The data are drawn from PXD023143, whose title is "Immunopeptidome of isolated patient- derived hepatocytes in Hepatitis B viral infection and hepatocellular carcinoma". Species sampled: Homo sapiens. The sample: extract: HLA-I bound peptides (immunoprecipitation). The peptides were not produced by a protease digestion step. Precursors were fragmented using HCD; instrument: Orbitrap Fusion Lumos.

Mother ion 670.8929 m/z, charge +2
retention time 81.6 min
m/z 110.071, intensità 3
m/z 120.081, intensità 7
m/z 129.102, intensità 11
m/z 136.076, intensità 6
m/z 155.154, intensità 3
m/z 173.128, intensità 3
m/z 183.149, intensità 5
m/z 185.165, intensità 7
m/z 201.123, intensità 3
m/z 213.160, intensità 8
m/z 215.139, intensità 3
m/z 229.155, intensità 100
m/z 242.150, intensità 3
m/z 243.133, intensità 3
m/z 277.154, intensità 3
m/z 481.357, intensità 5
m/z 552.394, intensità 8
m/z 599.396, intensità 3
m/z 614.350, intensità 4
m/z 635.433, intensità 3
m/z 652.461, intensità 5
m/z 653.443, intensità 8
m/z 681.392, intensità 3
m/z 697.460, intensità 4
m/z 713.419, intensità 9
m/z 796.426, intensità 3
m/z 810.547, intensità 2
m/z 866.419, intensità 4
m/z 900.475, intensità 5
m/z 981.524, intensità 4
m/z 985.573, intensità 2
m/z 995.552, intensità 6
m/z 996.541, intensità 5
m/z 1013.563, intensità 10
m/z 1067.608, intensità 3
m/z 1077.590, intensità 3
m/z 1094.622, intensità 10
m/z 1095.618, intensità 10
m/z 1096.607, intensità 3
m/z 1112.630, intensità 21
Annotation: 229.155 y2 +PI, 900.475 b9, 1013.563 b10 +L, 1112.630 b11 +V, 681.392 b7-NH3, 796.426 b8-NH3, 995.552 b10-H2O, 996.541 b10-NH3, 1094.622 b11-H2O, 1095.618 b11-NH3, 985.573 a10, 173.128 internal SL-CO, 185.165 internal LV-CO, 201.123 internal SL, 213.160 internal LV
Peptide call: QTGIKAVDSLVPI
Conf.: 90%
Mods: none | Theoretical neutral mass: 1339.7711 Da | Protein match: ATP synthase F(1) complex subunit alpha, mitochondrial (ATP5F1A, P25705) | Species: Homo sapiens | Order not shown by the fragments: Q1-S9, P12-I13